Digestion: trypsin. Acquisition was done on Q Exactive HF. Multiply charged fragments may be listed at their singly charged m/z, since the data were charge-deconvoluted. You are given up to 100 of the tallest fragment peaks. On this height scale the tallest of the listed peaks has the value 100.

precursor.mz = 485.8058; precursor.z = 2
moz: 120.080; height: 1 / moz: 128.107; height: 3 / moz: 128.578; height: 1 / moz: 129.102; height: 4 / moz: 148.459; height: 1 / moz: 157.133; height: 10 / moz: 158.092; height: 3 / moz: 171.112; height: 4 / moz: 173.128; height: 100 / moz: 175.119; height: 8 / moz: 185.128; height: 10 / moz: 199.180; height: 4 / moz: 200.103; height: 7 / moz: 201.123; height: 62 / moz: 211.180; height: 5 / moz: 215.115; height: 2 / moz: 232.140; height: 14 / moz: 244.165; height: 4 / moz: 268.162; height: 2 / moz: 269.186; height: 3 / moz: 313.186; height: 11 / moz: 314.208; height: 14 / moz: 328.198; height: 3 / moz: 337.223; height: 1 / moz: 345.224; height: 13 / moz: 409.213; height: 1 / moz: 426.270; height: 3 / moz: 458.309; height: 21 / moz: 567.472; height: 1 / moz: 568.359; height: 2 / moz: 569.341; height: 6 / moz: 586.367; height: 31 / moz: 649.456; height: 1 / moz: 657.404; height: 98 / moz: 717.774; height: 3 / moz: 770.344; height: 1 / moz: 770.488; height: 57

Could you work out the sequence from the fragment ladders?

Precursor: m/z 485.8058; charge: 2+; neutral mass: 969.597 Da.

In the y series, reading runs from the C-terminus and begins at water plus a proton (19.018):
y1 175.119: +156.101 = R
y2 232.140: +57.021 = G
y3 345.224: +113.084 = L/I
y4 458.309: +113.085 = L/I
y5 586.367: +128.058 = Q
y6 657.404: +71.037 = A
y7 770.488: +113.084 = L/I
From the end of the y ladder to the whole peptide (MH+): 200.12 = a gap that fits L/I + S, or T + V (order open)

b ions: N-terminus first, starting mass one proton (1.007):
b2 201.123: +200.116 = a gap that fits L/I + S, or T + V (order open)
b3 314.208: +113.085 = L/I

The steps fix (200.116 Da)LAQLLGR, where a mass stands for residues that they leave open. L = Leu or Ile.

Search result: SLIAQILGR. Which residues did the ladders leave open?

200.116: SL, 200.116 by calculation
Its calculated mass is 969.597 Da, and the precursor gives 969.597.

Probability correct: 0.99
Fragment annotation: int(IA-CO) (157.133), y1-NH3 (158.092), int(LG) (171.112), a2 (173.128), y1 (175.119), int(IA) (185.128), int(AQ) (200.103), b2 (201.123), y2-NH3 (215.115), y2 (232.140), int(IAQ) (313.186), b3 (314.208), y3-NH3 (328.198), y3 (345.224), int(LIAQ) (426.270), y4 (458.309), y5-NH3 (569.341), y5 (586.367), y6 (657.404), y7 (770.488)